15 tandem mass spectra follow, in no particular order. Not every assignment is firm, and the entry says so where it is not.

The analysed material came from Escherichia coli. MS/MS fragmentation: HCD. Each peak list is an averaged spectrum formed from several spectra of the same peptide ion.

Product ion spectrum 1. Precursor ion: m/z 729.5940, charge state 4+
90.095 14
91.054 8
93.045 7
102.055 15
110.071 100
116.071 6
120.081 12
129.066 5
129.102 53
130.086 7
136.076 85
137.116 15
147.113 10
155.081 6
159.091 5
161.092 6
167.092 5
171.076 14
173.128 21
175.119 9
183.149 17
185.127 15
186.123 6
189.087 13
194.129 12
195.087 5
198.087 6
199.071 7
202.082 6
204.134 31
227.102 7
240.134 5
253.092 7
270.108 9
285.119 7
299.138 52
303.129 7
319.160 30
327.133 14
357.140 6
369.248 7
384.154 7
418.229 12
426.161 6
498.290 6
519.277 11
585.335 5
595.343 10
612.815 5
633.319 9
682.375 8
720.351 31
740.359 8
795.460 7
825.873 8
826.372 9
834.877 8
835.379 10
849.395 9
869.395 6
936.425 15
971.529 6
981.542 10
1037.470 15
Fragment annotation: 147.113 = y1; 204.134 = y2; 319.160 = y3; 418.229 = y4; 519.277 = y5; 633.319 = y6; 720.351 = y7; 849.395 = y8; 936.425 = y9; 1037.470 = y10; 327.133 = b2; 384.154 = b3; 740.359 = b6; 869.395 = b7; 834.877 = b15++; 129.102 = y1-H2O; 130.086 = y1-NH3; 186.123 = y2-H2O; 825.873 = b15-H2O++; 299.138 = a2; 155.081 = int(PG); 161.092 = int(TS-CO); 171.076 = int(TS-H2O); 189.087 = int(TS); 202.082 = int(NS); 270.108 = int(N[+0.9840]PG); 285.119 = int(SNT-H2O); 303.129 = int(SNT); 102.055 = immonium E; 136.076 = immonium Y; 826.372 = b15-H2O++ M+1; 835.379 = b15++ M+1
Putative IDs: {"YYGEKVENKN[+0.9840]PGNSSPITSESNTVDGK": "40%", "YYGEKVENKNPGN[+0.9840]SSPITSESNTVDGK": "35%", "YYGEKVEN[+0.9840]KNPGNSSPITSESNTVDGK": "25%"}
The peaks do not settle the modification site.

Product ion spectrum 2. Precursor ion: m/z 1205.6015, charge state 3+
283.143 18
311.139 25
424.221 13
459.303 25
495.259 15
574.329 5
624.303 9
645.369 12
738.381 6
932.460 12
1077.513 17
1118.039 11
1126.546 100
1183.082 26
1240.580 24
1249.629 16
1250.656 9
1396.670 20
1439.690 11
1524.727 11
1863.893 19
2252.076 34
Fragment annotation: 459.303 = y4; 574.329 = y5; 645.369 = y6; 1077.513 = y10; 1240.580 = y11; 1396.670 = y13; 1524.727 = y14; 1863.893 = y17; 932.460 = y17++; 2252.076 = y21; 1126.546 = y21++; 1183.082 = y22++; 1439.690 = y27++; 311.139 = b2; 424.221 = b3; 495.259 = b4; 1118.039 = y21-NH3++; 283.143 = a2
Putative IDs: {"YFLALEEGVN[+0.9840]LLPGFSPELQGVYSETDADGVKR": "90%"}

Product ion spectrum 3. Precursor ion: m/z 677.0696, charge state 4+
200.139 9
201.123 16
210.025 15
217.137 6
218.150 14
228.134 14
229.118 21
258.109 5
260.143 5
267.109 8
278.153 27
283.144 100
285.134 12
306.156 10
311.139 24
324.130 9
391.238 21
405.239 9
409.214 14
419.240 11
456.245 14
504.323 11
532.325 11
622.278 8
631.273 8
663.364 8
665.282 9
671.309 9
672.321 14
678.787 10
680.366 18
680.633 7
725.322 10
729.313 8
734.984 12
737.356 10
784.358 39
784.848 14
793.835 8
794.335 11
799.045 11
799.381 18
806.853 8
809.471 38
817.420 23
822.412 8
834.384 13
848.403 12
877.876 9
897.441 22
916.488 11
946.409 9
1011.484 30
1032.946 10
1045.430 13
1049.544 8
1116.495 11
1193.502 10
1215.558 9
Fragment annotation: 278.153 = y2; 391.238 = y3; 504.323 = y4; 809.471 = y7; 405.239 = y7++; 799.045 = y20+++; 311.139 = b2; 665.282 = b16+++; 1032.946 = b17++; 260.143 = y2-H2O; 1049.544 = y9-NH3; 283.144 = a2; 306.156 = int(PAH); 324.130 = int(ADH); 419.240 = int(PAHI); 532.325 = int(PAHIL); 663.364 = int(PAHILM); 799.381 = y20+++ M+1
Putative IDs: {"YFADHETGRYDFHQEPAHILMK": "80%", "YFADHETGRYN[+0.9840]FHQEPAHILMK": "5%"}

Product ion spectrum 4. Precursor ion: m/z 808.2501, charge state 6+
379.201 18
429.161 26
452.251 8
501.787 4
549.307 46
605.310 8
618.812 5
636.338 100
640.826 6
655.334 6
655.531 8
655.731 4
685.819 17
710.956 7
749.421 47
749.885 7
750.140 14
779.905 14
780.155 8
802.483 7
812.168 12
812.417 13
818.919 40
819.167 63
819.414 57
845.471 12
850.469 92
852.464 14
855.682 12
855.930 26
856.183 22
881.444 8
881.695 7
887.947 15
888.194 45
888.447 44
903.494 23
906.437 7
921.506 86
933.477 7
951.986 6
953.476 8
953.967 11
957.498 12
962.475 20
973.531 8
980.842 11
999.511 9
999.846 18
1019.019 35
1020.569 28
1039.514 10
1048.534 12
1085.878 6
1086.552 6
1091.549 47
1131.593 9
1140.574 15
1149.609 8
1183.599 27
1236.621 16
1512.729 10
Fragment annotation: 379.201 = y3; 549.307 = y5; 636.338 = y6; 749.421 = y7; 850.469 = y8; 921.506 = y9; 1020.569 = y10; 812.417 = y22+++; 1236.621 = b11; 618.812 = b11++; 1140.574 = b31+++; 1183.599 = b32+++; 903.494 = y9-H2O; 452.251 = y9-H2O++; 501.787 = y10-H2O++; 1131.593 = b10-H2O
Putative IDs: {"YLPTDNGKLFSTGN[+0.9840]HPIETLLPLYHLHAAGFEFEVATISGLMTK": "70%", "YLPTDN[+0.9840]GKLFSTGNHPIETLLPLYHLHAAGFEFEVATISGLMTK": "15%"}
The peaks do not settle the modification site.

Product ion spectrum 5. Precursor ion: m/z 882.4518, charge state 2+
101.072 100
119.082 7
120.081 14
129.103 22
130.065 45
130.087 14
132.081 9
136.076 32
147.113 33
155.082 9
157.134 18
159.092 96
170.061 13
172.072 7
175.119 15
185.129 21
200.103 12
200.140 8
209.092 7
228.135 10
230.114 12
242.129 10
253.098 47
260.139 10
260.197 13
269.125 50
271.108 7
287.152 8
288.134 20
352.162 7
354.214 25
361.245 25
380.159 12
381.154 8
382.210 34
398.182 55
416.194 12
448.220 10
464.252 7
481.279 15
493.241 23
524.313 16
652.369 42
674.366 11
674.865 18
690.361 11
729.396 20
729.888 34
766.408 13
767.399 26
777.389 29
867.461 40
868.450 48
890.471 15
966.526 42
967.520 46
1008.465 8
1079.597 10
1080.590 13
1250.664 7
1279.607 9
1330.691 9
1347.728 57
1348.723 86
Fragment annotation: 147.113 = y1; 260.197 = y2; 361.245 = y3; 524.313 = y4; 652.369 = y6; 767.399 = y7; 868.450 = y8; 967.520 = y9; 1080.590 = y10; 1348.723 = y13; 674.865 = y13++; 288.134 = b2; 416.194 = b3; 129.103 = y1-H2O; 130.087 = y1-NH3; 1330.691 = y13-H2O; 729.888 = y14-H2O++; 398.182 = b3-H2O; 260.139 = a2; 155.082 = int(PG); 172.072 = int(GN); 200.140 = int(NI-CO); 228.135 = int(NI); 230.114 = int(TQ); 269.125 = int(PGN); 382.210 = int(PGNI); 481.279 = int(PGNIV); 101.072 = immonium Q; 136.076 = immonium Y; 159.092 = immonium W
Putative IDs: {"WTQPGNIVTN[+0.9840]GAYTLK": "90%", "WTQPGN[+0.9840]IVTNGAYTLK": "10%"}
The peaks do not settle the modification site.

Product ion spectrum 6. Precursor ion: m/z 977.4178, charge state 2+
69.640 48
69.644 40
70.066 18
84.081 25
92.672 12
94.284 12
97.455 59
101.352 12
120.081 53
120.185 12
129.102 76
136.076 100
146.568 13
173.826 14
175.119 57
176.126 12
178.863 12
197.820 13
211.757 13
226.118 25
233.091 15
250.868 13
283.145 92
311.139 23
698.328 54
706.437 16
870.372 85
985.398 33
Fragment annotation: 175.119 = y1; 698.328 = y5; 985.398 = y8; 311.139 = b2; 283.145 = a2; 84.081 = immonium K-NH3; 120.081 = immonium F; 136.076 = immonium Y
Putative IDs: {"YFSDNKDVDGDQTYMR": "90%"}

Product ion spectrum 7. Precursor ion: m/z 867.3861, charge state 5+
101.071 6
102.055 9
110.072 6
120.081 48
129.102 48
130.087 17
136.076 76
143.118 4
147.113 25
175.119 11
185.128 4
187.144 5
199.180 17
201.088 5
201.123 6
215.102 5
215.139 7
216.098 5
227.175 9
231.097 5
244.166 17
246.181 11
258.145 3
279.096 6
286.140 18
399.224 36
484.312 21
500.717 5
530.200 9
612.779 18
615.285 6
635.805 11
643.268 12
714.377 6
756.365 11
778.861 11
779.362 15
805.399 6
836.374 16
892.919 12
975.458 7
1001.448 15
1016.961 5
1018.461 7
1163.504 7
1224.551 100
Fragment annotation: 147.113 = y1; 246.181 = y2; 778.861 = y13++; 836.374 = y14++; 892.919 = y15++; 1016.961 = y17++; 279.096 = b2; 530.200 = b4; 643.268 = b5; 756.365 = b6; 500.717 = b8++; 1163.504 = b9; 129.102 = y1-H2O; 130.087 = y1-NH3; 615.285 = a5; 101.071 = immonium Q; 102.055 = immonium E; 110.072 = immonium H; 120.081 = immonium F; 136.076 = immonium Y; 779.362 = y13++ M+1
Putative IDs: {"YDNHLLEDYTEEEFKQMDTFIDHDRDM[+15.9949]TFSYAAVK": "90%"}

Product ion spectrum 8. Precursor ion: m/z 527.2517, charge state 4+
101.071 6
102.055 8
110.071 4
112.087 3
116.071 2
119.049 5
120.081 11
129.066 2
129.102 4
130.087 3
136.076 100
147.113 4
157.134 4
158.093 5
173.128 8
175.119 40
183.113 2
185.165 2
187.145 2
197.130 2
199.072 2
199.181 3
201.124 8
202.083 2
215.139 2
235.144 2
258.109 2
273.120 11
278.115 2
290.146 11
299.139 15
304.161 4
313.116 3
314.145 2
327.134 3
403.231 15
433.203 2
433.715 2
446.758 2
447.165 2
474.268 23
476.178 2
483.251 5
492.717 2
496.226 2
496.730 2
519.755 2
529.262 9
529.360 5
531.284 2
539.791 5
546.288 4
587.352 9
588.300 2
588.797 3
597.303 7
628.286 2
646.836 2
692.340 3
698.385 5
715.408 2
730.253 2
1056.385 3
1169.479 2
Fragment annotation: 175.119 = y1; 290.146 = y2; 403.231 = y3; 474.268 = y4; 587.352 = y5; 715.408 = y6; 327.134 = b2; 158.093 = y1-NH3; 273.120 = y2-NH3; 698.385 = y6-NH3; 299.139 = a2; 258.109 = int(EQ); 278.115 = int(YGG); 101.071 = immonium Q; 102.055 = immonium E; 112.087 = immonium R-NH3; 136.076 = immonium Y
Putative IDs: {"YYGGCEYVDIVEQLAIDR": "90%"}

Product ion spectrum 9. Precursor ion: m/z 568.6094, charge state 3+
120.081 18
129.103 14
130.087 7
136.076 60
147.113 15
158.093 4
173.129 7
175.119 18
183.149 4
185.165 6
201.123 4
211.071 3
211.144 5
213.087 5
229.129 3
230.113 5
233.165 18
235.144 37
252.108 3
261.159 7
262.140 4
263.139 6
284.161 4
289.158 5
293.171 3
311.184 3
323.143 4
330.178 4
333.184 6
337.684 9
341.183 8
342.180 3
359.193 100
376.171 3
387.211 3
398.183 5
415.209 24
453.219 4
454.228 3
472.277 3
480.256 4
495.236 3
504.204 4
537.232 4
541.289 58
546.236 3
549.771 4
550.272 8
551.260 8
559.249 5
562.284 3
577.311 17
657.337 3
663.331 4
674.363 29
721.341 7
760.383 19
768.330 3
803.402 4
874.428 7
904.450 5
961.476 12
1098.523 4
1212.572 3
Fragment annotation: 175.119 = y1; 333.184 = y3; 480.256 = y4; 577.311 = y5; 289.158 = y5++; 674.363 = y6; 337.684 = y6++; 803.402 = y7; 904.450 = y8; 961.476 = y9; 1098.523 = y10; 549.771 = y10++; 1212.572 = y11; 721.341 = y13++; 263.139 = b2; 158.093 = y1-NH3; 657.337 = y6-NH3; 235.144 = a2; 342.180 = int(PPF); 120.081 = immonium F; 136.076 = immonium Y
Putative IDs: {"YVTQNHGTEPPFTGR": "99%"}

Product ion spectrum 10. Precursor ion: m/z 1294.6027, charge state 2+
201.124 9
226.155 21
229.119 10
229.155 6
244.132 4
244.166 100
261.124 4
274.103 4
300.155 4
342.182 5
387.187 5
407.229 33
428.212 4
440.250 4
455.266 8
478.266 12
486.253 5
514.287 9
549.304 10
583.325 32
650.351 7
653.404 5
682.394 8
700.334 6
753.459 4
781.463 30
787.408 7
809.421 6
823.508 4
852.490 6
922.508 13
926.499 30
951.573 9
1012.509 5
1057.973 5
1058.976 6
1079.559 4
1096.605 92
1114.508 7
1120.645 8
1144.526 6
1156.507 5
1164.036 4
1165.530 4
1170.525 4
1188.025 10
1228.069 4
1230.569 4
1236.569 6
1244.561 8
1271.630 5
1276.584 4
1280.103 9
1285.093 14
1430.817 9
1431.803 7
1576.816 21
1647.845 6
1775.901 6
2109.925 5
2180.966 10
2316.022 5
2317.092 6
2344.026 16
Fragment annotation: 244.166 = y2; 407.229 = y3; 478.266 = y4; 549.304 = y5; 650.351 = y6; 787.408 = y7; 229.119 = b2; 300.155 = b3; 226.155 = y2-H2O; 201.124 = a2; 244.132 = int(TAA); 274.103 = int(SAD); 387.187 = int(SADL)
Putative IDs: {"DLACLGFSADLVMQSFCHTAAYPK": "90%"}

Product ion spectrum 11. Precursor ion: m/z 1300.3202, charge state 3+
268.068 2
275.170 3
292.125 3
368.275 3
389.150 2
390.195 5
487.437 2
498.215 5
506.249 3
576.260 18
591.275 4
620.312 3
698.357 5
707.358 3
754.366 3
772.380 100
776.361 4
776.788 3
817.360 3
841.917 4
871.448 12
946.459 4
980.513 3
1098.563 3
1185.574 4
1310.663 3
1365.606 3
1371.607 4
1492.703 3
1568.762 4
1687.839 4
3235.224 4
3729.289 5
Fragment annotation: 275.170 = y2; 390.195 = y3; 576.260 = y5; 772.380 = y7; 871.448 = y8; 591.275 = b5; 776.361 = b7; 946.459 = b9; 1371.607 = b12; 754.366 = y7-H2O; 1310.663 = y12-H2O; 292.125 = int(YQ); 389.150 = int(MAAD); 498.215 = int(PVGED)
Putative IDs: {"YAENINAGLFDYPVLMAADILLYQTN[+0.9840]LVPVGEDQK": "45%", "YAENINAGLFDYPVLMAADILLYQ[+0.9840]TNLVPVGEDQK": "40%"}
The peaks do not settle the modification site.

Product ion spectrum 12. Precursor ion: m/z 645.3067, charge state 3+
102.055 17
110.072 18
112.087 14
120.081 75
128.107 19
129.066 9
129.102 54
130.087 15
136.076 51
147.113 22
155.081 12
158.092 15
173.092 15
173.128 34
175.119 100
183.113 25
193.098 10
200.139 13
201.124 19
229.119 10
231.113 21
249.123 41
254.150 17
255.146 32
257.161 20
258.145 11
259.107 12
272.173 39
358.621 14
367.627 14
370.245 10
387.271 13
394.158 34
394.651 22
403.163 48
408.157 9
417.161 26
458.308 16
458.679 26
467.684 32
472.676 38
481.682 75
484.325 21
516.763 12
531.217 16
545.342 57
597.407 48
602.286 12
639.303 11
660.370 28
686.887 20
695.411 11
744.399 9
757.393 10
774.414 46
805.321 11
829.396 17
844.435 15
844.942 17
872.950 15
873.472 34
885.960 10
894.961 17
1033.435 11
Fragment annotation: 175.119 = y1; 387.271 = y3; 458.308 = y4; 545.342 = y5; 660.370 = y6; 774.414 = y7; 873.472 = y8; 829.396 = y15++; 602.286 = y16+++; 158.092 = y1-NH3; 257.161 = y2-NH3; 370.245 = y3-NH3; 757.393 = y7-NH3; 259.107 = b2-H2O; 102.055 = a1; 249.123 = a2; 639.303 = precursor-H2O+++; 112.087 = immonium R-NH3; 120.081 = immonium F; 136.076 = immonium Y
Putative IDs: {"EFGYAQVEVVNDSALVR with a potassium ion in place of a proton (+37.956 Da) (unlocalised)": "99%"}

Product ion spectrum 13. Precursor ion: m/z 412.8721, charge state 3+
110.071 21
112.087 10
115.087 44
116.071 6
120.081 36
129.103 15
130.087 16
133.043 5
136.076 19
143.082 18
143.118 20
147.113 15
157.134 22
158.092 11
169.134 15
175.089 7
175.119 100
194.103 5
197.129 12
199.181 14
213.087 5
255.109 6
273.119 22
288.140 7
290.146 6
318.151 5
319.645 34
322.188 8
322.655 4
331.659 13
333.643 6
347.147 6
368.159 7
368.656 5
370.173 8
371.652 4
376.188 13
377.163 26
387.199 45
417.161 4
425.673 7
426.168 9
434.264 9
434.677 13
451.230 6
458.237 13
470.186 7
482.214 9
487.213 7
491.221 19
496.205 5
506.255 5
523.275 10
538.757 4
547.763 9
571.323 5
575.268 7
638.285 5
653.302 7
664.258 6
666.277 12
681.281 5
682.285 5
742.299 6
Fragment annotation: 175.119 = y1; 290.146 = y2; 387.199 = y3; 194.103 = y3++; 458.237 = y4; 571.323 = y5; 434.677 = y7++; 491.221 = y8++; 547.763 = y9++; 143.082 = b2; 506.255 = b5; 666.277 = b6; 158.092 = y1-NH3; 273.119 = y2-NH3; 370.173 = y3-NH3; 425.673 = y7-H2O++; 426.168 = y7-NH3++; 482.214 = y8-H2O++; 538.757 = y9-H2O++; 115.087 = a2; 638.285 = a6; 213.087 = int(PD); 112.087 = immonium R-NH3; 133.043 = immonium C(cam)
Putative IDs: {"AALIDC[+57.0215]LAPDR with a sodium ion in place of a proton (+21.982 Da) (unlocalised)": "99%"}

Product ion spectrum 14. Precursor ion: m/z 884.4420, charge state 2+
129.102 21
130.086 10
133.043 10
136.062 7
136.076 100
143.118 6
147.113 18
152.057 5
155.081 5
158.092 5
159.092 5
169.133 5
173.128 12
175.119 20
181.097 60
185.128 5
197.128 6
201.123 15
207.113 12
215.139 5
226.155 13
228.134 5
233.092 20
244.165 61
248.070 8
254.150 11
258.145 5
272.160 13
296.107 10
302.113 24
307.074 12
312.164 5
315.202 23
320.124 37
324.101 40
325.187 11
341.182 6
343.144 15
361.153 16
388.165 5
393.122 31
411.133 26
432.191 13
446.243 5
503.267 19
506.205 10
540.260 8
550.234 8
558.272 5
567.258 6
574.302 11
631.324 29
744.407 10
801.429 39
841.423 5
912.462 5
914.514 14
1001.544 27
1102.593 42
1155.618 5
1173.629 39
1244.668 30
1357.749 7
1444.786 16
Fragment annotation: 147.113 = y1; 244.165 = y2; 315.202 = y3; 446.243 = y4; 503.267 = y5; 574.302 = y6; 631.324 = y7; 744.407 = y8; 801.429 = y9; 914.514 = y10; 1001.544 = y11; 1102.593 = y12; 1173.629 = y13; 1244.668 = y14; 1357.749 = y15; 1444.786 = y16; 324.101 = b2; 411.133 = b3; 129.102 = y1-H2O; 130.086 = y1-NH3; 226.155 = y2-H2O; 1155.618 = y13-H2O; 393.122 = b3-H2O; 506.205 = b4-H2O; 296.107 = a2; 173.128 = int(SL-CO); 185.128 = int(LA); 201.123 = int(SL); 228.134 = int(GLG); 248.070 = int(C[+57.0215]S); 254.150 = int(SLA-H2O); 258.145 = int(SLG); 272.160 = int(SLA); 343.144 = int(C[+57.0215]SL-H2O); 361.153 = int(C[+57.0215]SL); 432.191 = int(C[+57.0215]SLA); 133.043 = immonium C(cam); 136.076 = immonium Y
Putative IDs: {"YC[+57.0215]SLAATSLGLGAGMAPK": "99%"}

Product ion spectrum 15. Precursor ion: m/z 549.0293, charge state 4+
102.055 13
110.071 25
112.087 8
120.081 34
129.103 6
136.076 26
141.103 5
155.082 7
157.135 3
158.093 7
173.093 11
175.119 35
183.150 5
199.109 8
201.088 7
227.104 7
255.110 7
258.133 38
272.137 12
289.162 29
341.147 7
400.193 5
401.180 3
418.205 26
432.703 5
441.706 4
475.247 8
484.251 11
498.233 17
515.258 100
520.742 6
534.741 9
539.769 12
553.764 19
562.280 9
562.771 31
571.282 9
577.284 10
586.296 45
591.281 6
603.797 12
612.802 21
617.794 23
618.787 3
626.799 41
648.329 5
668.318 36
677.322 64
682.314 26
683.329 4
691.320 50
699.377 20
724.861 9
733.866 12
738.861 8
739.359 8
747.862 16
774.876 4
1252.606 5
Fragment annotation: 175.119 = y1; 289.162 = y2; 418.205 = y3; 515.258 = y4; 258.133 = y4++; 586.296 = y5; 699.377 = y6; 618.787 = y10++; 739.359 = y12++; 774.876 = y13++; 201.088 = b2; 1252.606 = b11; 158.093 = y1-NH3; 272.137 = y2-NH3; 400.193 = y3-H2O; 401.180 = y3-NH3; 498.233 = y4-NH3; 102.055 = a1; 173.093 = a2; 199.109 = int(PE-CO); 227.104 = int(PE); 341.147 = int(PEN); 112.087 = immonium R-NH3; 120.081 = immonium F
Putative IDs: {"EAIFALAQIEQELIAPENR, carrying a potassium ion in place of a proton (+37.956 Da) at an undetermined site": "99%"}